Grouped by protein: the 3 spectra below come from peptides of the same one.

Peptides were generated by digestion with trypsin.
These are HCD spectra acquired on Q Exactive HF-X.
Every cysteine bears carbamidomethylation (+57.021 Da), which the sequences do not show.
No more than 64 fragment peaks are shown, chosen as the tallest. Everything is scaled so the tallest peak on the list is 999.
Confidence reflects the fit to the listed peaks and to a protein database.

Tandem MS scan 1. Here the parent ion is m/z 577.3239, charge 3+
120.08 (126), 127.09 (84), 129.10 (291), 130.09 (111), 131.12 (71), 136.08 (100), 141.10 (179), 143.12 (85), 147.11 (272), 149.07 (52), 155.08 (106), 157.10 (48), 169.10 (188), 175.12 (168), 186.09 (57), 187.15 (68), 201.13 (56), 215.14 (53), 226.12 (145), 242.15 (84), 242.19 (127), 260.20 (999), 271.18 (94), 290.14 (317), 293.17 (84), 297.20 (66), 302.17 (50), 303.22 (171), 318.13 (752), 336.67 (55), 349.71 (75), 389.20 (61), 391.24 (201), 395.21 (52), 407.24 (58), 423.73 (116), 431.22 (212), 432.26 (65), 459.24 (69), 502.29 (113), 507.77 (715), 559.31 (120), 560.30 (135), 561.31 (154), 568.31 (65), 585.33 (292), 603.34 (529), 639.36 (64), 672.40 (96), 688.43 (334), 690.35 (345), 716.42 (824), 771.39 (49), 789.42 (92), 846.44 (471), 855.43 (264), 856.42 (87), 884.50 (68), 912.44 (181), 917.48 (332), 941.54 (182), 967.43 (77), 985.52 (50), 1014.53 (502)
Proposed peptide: RTMITLPAGVEEEKR
Assignment confidence: 99%
Matched peaks:
120.08 126 ?
127.09 84 ?
129.10 291 int(GV-CO)
130.09 111 ?
131.12 71 ?
136.08 100 ?
141.10 179 int(PA-CO)
143.12 85 ?
147.11 272 ?
149.07 52 ?
155.08 106 ?
157.10 48 int(GV)
169.10 188 int(PA)
175.12 168 y1
186.09 57 ?
187.15 68 int(IT-CO)
201.13 56 ?
215.14 53 int(IT)
226.12 145 int(PAG)
242.15 84 ?
242.19 127 ?
260.20 999 ?
271.18 94 ?
290.14 317 ?
293.17 84 b5-H2O^2
297.20 66 ?
302.17 50 b5^2
303.22 171 y2
318.13 752 ?
336.67 55 y5-H2O^2
349.71 75 b6-H2O^2
389.20 61 b3
391.24 201 ?
395.21 52 y6^2
407.24 58 b7^2
423.73 116 y7^2
431.22 212 ?
432.26 65 y3
459.24 69 y8^2
502.29 113 b4
507.77 715 y9^2
559.31 120 ?
560.30 135 ?
561.31 154 y4
568.31 65 ?
585.33 292 b11^2
603.34 529 b5
639.36 64 ?
672.40 96 ?
688.43 334 a6
690.35 345 y5
716.42 824 b6
771.39 49 ?
789.42 92 y6
846.44 471 y7
855.43 264 ?
856.42 87 ?
884.50 68 ?
912.44 181 ?
917.48 332 y8
941.54 182 b9
967.43 77 ?
985.52 50 ?
1014.53 502 y9

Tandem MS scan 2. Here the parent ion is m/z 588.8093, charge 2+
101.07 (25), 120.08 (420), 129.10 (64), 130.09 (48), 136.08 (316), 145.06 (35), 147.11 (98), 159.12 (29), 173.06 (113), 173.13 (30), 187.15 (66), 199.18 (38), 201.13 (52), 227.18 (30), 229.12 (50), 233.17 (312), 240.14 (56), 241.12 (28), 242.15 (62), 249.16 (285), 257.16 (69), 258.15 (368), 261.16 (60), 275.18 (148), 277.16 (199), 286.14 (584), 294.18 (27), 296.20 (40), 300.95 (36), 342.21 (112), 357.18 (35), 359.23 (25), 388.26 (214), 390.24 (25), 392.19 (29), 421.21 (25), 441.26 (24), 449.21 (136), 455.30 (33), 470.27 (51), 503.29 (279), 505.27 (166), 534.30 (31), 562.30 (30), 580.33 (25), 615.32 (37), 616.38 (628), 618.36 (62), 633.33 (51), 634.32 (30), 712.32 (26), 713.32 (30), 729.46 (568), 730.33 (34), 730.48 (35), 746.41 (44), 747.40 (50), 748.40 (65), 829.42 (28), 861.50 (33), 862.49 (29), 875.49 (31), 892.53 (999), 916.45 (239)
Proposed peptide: FISVDSSFFK
Assignment confidence: 99%
Matched peaks:
101.07 25 ?
120.08 420 imm F
129.10 64 y1-H2O
130.09 48 y1-NH3
136.08 316 ?
145.06 35 ?
147.11 98 y1
159.12 29 ?
173.06 113 ?
173.13 30 ?
187.15 66 ?
199.18 38 ?
201.13 52 ?
227.18 30 ?
229.12 50 ?
233.17 312 a2
240.14 56 ?
241.12 28 ?
242.15 62 ?
249.16 285 ?
257.16 69 ?
258.15 368 ?
261.16 60 b2
275.18 148 ?
277.16 199 y2-NH3
286.14 584 ?
294.18 27 y2
296.20 40 ?
300.95 36 ?
342.21 112 ?
357.18 35 ?
359.23 25 ?
388.26 214 ?
390.24 25 ?
392.19 29 ?
421.21 25 ?
441.26 24 y3
449.21 136 ?
455.30 33 ?
470.27 51 ?
503.29 279 ?
505.27 166 ?
534.30 31 a5
562.30 30 b5
580.33 25 ?
615.32 37 y5
616.38 628 ?
618.36 62 ?
633.33 51 ?
634.32 30 ?
712.32 26 ?
713.32 30 y6-NH3
729.46 568 ?
730.33 34 ?
730.48 35 ?
746.41 44 ?
747.40 50 ?
748.40 65 ?
829.42 28 y7
861.50 33 ?
862.49 29 ?
875.49 31 ?
892.53 999 ?
916.45 239 y8

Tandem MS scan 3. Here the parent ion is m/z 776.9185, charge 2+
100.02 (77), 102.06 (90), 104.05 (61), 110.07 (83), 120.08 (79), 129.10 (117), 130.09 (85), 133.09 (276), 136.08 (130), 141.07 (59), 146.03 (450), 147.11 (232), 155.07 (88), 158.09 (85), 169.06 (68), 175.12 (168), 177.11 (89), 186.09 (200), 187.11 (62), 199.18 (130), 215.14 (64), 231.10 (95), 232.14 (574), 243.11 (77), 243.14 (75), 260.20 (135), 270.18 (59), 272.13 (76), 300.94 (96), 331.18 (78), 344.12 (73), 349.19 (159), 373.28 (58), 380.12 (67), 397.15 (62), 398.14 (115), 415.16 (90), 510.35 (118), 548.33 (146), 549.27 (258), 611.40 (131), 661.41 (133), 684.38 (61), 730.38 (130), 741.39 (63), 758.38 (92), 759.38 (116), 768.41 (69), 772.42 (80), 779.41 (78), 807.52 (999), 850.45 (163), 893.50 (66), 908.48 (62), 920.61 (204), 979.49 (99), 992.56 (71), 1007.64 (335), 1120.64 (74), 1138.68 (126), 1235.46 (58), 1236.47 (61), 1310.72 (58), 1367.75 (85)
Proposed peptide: ANGGDMSLPVTHLLK
Assignment confidence: 90%
Matched peaks:
100.02 77 ?
102.06 90 ?
104.05 61 imm M
110.07 83 imm H
120.08 79 ?
129.10 117 y1-H2O
130.09 85 y1-NH3
133.09 276 ?
136.08 130 ?
141.07 59 ?
146.03 450 ?
147.11 232 y1
155.07 88 ?
158.09 85 a2
169.06 68 b2-NH3
175.12 168 ?
177.11 89 ?
186.09 200 b2
187.11 62 ?
199.18 130 ?
215.14 64 ?
231.10 95 ?
232.14 574 ?
243.11 77 b3
243.14 75 ?
260.20 135 y2
270.18 59 ?
272.13 76 ?
300.94 96 ?
331.18 78 ?
344.12 73 int(NGGD)
349.19 159 ?
373.28 58 y3
380.12 67 ?
397.15 62 b5-H2O
398.14 115 b5-NH3
415.16 90 b5
510.35 118 y4
548.33 146 int(PVTHL)
549.27 258 ?
611.40 131 y5
661.41 133 int(PVTHLL)
684.38 61 y13^2
730.38 130 ?
741.39 63 ?
758.38 92 ?
759.38 116 ?
768.41 69 precursor-NH3^2
772.42 80 ?
779.41 78 ?
807.52 999 y7
850.45 163 ?
893.50 66 ?
908.48 62 ?
920.61 204 y8
979.49 99 ?
992.56 71 ?
1007.64 335 y9
1120.64 74 ?
1138.68 126 y10
1235.46 58 ?
1236.47 61 ?
1310.72 58 y12
1367.75 85 y13

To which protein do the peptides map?
Cyclic di-AMP binding protein CbpA (cbpA, A0A2R7ZVN0, Carnobacterium divergens).

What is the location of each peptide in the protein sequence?
ANGGDMSLPVTHLLK (61-75), FISVDSSFFK (80-89), RTMITLPAGVEEEKR (175-189).

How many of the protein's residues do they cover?
They cover 40 of 213 residues (19%).